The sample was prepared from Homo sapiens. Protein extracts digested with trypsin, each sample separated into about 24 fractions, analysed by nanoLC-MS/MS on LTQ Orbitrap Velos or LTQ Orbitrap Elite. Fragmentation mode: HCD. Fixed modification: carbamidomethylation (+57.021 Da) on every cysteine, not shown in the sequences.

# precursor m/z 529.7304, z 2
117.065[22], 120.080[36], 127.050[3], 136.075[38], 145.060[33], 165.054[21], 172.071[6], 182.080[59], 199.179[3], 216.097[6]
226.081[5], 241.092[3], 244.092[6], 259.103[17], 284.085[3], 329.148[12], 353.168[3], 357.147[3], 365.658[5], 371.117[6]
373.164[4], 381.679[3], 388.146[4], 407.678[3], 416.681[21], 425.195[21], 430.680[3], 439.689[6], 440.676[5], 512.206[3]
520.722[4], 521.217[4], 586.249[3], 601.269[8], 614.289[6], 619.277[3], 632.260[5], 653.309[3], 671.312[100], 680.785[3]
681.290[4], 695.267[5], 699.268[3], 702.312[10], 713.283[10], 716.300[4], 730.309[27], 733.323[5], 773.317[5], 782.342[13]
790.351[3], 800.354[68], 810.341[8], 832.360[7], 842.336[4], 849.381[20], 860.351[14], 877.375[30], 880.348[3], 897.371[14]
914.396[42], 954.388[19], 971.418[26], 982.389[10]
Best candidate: SGNEGREFY (prob. 99%)
Mods: none; Elemental formula: C45H63N13O17; Monoisotopic mass: 1057.4465 Da; Precursor mass error: -0.2 ppm; Explained intensity: 80%; Bond coverage: 8 of 8; From protein: Fibulin-5 (FBLN5, Q9UBX5); Position in protein: 385-393; Taxon: Homo sapiens
Explained peaks: a2 = 117.065, Imm-F = 120.080, b2-H2O = 127.050, Imm-Y = 136.075, b2 = 145.060, internal GN = 172.071, y1 = 182.080, internal NE-CO = 216.097, internal NE-H2O = 226.081, b3-H2O = 241.092, internal NE = 244.092, b3 = 259.103, y2 = 329.148, b7-NH3++ = 357.147, b7++ = 365.658, b4-NH3 = 371.117, b4 = 388.146, b8-NH3++ = 430.680, parent-H2O++ = 520.722, parent-NH3++ = 521.217, b6 = 601.269, y4 = 614.289, y5 = 671.312, a7 = 702.312, b7-NH3 = 713.283, b7 = 730.309, y6-H2O = 782.342, y6 = 800.354, a8 = 849.381, b8-NH3 = 860.351, b8 = 877.375, y7-NH3 = 897.371, y7 = 914.396, y8-NH3 = 954.388, y8 = 971.418